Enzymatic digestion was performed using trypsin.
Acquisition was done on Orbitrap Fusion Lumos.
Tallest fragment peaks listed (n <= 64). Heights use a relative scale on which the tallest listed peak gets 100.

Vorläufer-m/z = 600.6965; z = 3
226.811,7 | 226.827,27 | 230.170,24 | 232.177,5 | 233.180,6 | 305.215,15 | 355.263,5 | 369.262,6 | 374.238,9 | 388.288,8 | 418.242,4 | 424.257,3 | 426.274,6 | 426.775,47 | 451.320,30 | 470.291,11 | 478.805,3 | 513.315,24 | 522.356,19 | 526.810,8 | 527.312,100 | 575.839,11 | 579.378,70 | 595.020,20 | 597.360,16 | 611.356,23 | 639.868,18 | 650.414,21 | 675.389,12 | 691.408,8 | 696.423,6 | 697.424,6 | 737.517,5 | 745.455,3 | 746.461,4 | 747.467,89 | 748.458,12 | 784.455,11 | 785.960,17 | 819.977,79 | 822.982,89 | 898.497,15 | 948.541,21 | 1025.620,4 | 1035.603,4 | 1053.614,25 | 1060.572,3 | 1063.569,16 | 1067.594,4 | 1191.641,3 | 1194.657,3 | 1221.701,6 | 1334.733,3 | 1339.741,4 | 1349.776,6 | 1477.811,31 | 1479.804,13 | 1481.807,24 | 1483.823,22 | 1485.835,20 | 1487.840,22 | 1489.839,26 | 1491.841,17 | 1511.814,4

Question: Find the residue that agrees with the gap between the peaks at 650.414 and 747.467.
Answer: The gap comes to 97.053. The residue that fits is proline (P), residue mass 97.053.

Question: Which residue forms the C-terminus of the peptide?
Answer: Lysine, i.e. K.

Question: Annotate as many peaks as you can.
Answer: y1 +K(+304.21) (451.32), y2 +A (522.36), y3 +G (579.38), y4 +A (650.41), y5 +P (747.47), y5^2 (374.24), y7 +SN (948.54), y8 +D (1063.57), b1 +(+304.21)-K(+304.21) (737.52), b1^2 (369.26), b2^2 +D (426.78), b3^2 +S (470.29), b4 +N (1053.61), b4^2 (527.31), b5^2 +P (575.84), b6 +A (1221.70), b6^2 (611.36), b7^2 +G (639.87), b8 +A (1349.78), b8^2 (675.39), b4-H2O (1035.60), a4 (1025.62), p-NH3^3 (595.02), whole tag (305.22)

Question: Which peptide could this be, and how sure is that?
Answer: (+304.21)-K(+304.21)DSNPAGAK(+304.21)
Confidence: very strong